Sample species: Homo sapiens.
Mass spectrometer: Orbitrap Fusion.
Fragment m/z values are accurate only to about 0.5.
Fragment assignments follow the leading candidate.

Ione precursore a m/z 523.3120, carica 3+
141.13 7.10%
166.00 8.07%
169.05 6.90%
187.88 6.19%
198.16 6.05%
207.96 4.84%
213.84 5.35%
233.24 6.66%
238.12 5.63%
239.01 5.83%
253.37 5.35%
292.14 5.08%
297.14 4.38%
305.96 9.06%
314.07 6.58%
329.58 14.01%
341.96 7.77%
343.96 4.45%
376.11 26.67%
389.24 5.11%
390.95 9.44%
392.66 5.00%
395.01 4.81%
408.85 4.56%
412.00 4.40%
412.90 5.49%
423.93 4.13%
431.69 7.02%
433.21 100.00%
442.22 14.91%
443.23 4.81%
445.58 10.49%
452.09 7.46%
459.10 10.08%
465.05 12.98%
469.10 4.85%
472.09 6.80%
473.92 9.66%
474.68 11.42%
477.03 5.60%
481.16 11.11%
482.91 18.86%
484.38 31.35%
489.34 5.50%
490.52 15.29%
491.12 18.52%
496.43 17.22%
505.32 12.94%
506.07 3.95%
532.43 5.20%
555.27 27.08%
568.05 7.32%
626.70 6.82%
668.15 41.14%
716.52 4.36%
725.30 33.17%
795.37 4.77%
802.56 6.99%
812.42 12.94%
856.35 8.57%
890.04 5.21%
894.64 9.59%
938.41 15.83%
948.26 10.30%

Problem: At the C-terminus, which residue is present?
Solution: Lysine, symbol K.

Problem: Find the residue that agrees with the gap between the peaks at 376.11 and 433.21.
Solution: The spacing of 57.10 matches glycine (G), whose residue mass is 57.02.

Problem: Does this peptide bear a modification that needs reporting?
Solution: Yes, the peptide has a TMT 6/10/11-plex tag on the N-terminus, phosphorylation on S8 and a TMT 6/10/11-plex tag on K11.

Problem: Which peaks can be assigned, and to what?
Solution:
y1 376.11
y2 433.21
b2 442.22
b3 555.27
b5 725.30
b6 812.42
y5-H3PO4++ 329.58
b8-H3PO4 938.41
prec-H3PO4+++ 490.52
b2 M+1 443.23

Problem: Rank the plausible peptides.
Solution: {"[TMT6plex]-LVLLGSGS[Phospho]VGK[TMT6plex]": "90%", "[TMT6plex]-LVLLGS[Phospho]GSVGK[TMT6plex]": "5%"}
Too few site-determining ions to place the modification firmly.